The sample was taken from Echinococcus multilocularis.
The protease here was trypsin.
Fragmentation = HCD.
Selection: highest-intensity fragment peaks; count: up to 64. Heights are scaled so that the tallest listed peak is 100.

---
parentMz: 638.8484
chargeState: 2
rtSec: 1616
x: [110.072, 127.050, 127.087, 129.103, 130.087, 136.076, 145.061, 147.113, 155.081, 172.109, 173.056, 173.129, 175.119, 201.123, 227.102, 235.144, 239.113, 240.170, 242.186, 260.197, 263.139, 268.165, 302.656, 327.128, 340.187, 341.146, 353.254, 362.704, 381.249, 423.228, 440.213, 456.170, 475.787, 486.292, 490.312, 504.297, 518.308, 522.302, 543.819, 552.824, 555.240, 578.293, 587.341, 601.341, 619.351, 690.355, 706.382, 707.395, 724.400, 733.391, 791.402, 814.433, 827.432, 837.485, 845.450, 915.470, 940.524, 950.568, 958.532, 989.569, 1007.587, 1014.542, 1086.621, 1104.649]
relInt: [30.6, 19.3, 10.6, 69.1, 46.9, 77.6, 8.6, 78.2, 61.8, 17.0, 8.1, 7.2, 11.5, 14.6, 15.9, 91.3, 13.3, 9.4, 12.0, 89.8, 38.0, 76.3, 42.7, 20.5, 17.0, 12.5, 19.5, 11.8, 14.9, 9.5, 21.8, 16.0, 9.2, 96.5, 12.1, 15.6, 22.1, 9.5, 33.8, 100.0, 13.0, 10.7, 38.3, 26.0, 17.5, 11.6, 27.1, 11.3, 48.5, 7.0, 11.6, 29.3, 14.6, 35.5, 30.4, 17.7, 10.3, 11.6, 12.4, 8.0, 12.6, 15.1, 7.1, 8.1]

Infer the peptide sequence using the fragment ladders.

Neutral precursor mass: 1275.682 Da, from m/z 638.8484 at charge 2+.

y-ion ladder, read starting at the C-terminus, from H2O plus a proton (19.018):
y1 147.113: +128.095 = K
y2 260.197: +113.084 = L/I
y4 486.292: +226.095 = a mass that would fit E + P
y5 587.341: +101.049 = T
y6 724.400: +137.059 = H
y7 837.485: +113.085 = L/I
y8 950.568: +113.083 = L/I
y9 1007.587: +57.019 = G
y10 1104.649: +97.062 = P
Between the last y ion and the whole peptide (MH+): 172.04 = a mass that would fit D + G

The b-ion series, read from the N-terminus, with a start of 1.007 (one proton):
b2 173.056: +172.049 = a mass that would fit D + G
b4 327.128: +154.072 = a mass that would fit G + P
b5 440.213: +113.085 = L/I
b7 690.355: +250.142 = a mass that would fit H + L/I
b8 791.402: +101.047 = T

That gives {172.049}PGLLHT{226.095}LK; these steps do not settle the rest. I and L are not distinguished.

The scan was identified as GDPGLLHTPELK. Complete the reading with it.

172.049 = GD (calculated 172.048)
226.095 = PE (calculated 226.095)
Total: 1275.682 Da calculated, 1275.682 Da from the precursor.

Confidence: 0.99
Explained peaks: [(110.072, "immonium H"), (127.087, "int. PG-CO"), (129.103, "y1-H2O"), (130.087, "y1-NH3"), (145.061, "a2"), (147.113, "y1"), (155.081, "int. PG"), (173.056, "b2"), (227.102, "int. PE"), (239.113, "int. HT"), (242.186, "y2-H2O"), (260.197, "y2"), (268.165, "int. PGL"), (327.128, "b4"), (340.187, "int. PEL"), (362.704, "y6²⁺"), (381.249, "int. PGLL"), (440.213, "b5"), (475.787, "y8²⁺"), (486.292, "y4"), (504.297, "y9²⁺"), (518.308, "int. PGLLH"), (543.819, "y10-H2O²⁺"), (552.824, "y10²⁺"), (587.341, "y5"), (690.355, "b7"), (706.382, "y6-H2O"), (724.400, "y6"), (791.402, "b8"), (837.485, "y7"), (950.568, "y8"), (989.569, "y9-H2O"), (1007.587, "y9"), (1086.621, "y10-H2O"), (1104.649, "y10")]